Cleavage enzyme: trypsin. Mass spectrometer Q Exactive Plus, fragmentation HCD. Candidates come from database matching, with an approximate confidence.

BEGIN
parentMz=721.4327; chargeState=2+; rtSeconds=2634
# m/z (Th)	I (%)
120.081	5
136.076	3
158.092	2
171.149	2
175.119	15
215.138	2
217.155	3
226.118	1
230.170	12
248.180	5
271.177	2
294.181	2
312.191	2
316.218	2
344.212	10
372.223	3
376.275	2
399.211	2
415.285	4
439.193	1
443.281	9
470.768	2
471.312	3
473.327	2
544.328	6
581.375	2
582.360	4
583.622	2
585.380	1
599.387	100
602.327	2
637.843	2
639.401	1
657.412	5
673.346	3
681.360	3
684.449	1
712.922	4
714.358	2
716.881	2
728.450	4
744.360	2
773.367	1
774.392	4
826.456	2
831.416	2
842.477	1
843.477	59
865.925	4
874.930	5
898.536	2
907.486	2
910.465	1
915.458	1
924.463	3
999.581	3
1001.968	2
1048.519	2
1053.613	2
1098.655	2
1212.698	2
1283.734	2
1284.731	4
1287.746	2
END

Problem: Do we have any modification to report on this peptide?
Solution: Yes, specifically a TMT 6/10/11-plex tag on the N-terminus.

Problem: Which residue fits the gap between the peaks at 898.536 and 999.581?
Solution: Subtraction gives 101.045, which matches the residue mass of threonine (T) (101.048).

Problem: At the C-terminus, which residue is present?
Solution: It is arginine (R).

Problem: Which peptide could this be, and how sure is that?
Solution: (+229.16)-NVTLADPLTLR
Chance of being right: 99%
Next best: -

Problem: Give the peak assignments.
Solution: 158.092 y1-NH3, 175.119 y1, 215.138 TL internal, 230.170 tag ion, 271.177 y2-NH3, 294.181 PLT-H2O internal, 312.191 PLT internal, 316.218 a1, 344.212 b1, 372.223 y3-NH3, 415.285 a2, 443.281 b2, 544.328 b3, 581.375 y5-H2O, 582.360 y5-NH3, 599.387 y5, 639.401 b4-H2O, 657.412 b4, 712.922 p-NH3++, 728.450 b5, 826.456 b6-NH3, 843.477 b6, 898.536 y8, 999.581 y9, 1053.613 b8, 1098.655 y10

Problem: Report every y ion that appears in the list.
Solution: y1, y5, y8, y9 and y10.

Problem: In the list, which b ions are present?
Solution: b1, b2, b3, b4, b5, b6 and b8.